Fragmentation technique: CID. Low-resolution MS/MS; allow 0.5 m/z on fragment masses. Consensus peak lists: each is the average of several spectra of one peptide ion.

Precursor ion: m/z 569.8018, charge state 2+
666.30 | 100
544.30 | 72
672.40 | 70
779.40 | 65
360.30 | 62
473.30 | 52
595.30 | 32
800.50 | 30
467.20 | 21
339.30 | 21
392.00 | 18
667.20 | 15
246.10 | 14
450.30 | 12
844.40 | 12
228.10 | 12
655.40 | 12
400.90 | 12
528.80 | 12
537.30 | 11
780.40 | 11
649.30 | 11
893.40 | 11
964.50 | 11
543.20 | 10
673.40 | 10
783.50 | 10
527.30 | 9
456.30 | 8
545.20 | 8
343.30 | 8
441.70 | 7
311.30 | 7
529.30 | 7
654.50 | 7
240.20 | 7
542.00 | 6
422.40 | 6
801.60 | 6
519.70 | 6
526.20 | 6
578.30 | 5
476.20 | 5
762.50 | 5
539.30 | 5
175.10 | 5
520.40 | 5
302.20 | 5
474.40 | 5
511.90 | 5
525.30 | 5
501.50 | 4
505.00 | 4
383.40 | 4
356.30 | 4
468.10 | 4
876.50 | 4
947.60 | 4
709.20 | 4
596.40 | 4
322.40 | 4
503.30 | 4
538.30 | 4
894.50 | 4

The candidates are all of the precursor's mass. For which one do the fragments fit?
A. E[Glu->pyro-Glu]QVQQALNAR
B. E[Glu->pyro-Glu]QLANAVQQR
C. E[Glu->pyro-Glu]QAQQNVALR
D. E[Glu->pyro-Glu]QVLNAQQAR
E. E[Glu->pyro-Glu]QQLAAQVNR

Choice A (E[Glu->pyro-Glu]QVQQALNAR).

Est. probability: 99%
Annotation:
mz,ion
175.10,y1+
228.10,y2-H2O+
240.20,b2+
246.10,y2+
311.30,a3+
339.30,b3+
360.30,y3+
400.90,y7++
450.30,b4-NH3+ or y8++
456.30,y4-NH3+
467.20,b4+
468.10,b4+ 13C
473.30,y4+
474.40,y4+ 13C
527.30,y5-NH3+
544.30,y5+
545.20,y5+ 13C
578.30,b5-NH3+
595.30,b5+
596.40,b5+ 13C
649.30,b6-NH3+
655.40,y6-NH3+
666.30,b6+
667.20,b6+ 13C
672.40,y6+
673.40,y6+ 13C
779.40,b7+
780.40,b7+ 13C
783.50,y7-NH3+
800.50,y7+
801.60,y7+ 13C
876.50,b8-NH3+
893.40,b8+
894.50,b8+ 13C
964.50,b9+